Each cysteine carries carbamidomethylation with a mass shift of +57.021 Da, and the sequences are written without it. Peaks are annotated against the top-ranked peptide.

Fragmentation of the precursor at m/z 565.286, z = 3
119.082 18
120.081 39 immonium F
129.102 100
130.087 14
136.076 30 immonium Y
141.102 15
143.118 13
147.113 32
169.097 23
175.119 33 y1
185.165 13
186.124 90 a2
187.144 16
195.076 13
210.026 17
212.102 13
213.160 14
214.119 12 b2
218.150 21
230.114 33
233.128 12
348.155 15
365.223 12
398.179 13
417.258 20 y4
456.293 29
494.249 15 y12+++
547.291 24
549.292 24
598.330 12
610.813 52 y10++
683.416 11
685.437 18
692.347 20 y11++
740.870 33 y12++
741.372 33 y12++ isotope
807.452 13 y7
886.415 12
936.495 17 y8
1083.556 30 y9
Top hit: NVPYHFEYNLGKGR
Certainty: almost certain, 99%
Modified residues: none; Elemental formula: C78H112N22O21; Theoretical neutral mass: 1692.8372 Da; Intensity explained: 45%; Bonds covered: 8 of 13; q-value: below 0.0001; Source protein: Uncharacterized protein (Esi_0003_0047, D7FVV2); Protein positions: 148-161; Protein's organism: Ectocarpus siliculosus; Measured neutral mass: 1692.836 Da

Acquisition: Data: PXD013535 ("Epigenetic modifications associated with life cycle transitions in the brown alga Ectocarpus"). Species: Ectocarpus siliculosus. Sample conditions: strain: Ec32; material: histones from isolated nuclei; extract: acid-extracted histones, SDS-PAGE gel band, protease digest. The proteins underwent trypsin digestion. For these measurements the instrument was Q Exactive HF-X and fragmentation was done by HCD.